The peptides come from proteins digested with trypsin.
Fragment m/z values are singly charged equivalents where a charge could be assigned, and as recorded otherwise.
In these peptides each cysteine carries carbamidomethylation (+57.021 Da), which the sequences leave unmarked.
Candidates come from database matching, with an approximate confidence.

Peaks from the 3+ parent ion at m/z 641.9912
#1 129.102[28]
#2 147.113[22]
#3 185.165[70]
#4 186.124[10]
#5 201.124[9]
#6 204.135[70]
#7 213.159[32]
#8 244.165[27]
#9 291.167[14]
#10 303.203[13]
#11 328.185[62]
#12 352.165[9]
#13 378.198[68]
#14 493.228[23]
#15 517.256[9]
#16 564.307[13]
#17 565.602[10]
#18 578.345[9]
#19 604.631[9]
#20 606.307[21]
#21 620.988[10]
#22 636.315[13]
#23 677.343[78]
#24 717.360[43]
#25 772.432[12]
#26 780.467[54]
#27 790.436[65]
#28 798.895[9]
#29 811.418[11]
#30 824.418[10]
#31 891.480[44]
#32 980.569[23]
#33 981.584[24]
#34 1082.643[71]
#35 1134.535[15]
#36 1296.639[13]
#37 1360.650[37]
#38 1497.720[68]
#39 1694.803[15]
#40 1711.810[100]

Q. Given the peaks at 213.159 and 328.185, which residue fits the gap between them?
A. The residue matching the gap of 115.026 is aspartate (D), residue mass 115.027.

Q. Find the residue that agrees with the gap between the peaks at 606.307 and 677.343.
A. The distance between the peaks is 71.036, which fits the residue mass of alanine (A), 71.037.

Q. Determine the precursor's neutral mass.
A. Neutral mass = 3 × (m/z − 1.00728) = 1922.952 Da.

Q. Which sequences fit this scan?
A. IVDVHAGGM[Oxidation]HTIALDSSGK (near certain, 99%)

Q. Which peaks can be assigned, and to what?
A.
y1-H2O	129.102
y1	147.113
a2	185.165
y2-H2O	186.124
y2	204.135
b2	213.159
y3	291.167
b3	328.185
internal DVH	352.165
y4	378.198
y5	493.228
b10 2+	517.256
b5	564.307
y6	606.307
precursor-NH3 3+	636.315
y7	677.343
y8-H2O	772.432
y8	790.436
y16 2+	798.895
y9	891.480
b11	1134.535
y14	1360.650
y15	1497.720
y17-NH3	1694.803
y17	1711.810

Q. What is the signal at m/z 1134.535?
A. The m/z 1134.535 peak is b11, meaning the first 11 residues (IVDVHAGGMHT), charge 1+.

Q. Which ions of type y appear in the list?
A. y1, y2, y3, y4, y5, y6, y7, y8, y9, y14, y15, y16 and y17.

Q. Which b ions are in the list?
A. b2, b3, b5, b10 and b11.

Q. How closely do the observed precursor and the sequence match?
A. The computed m/z is 641.9913; the error is therefore -0.1 ppm.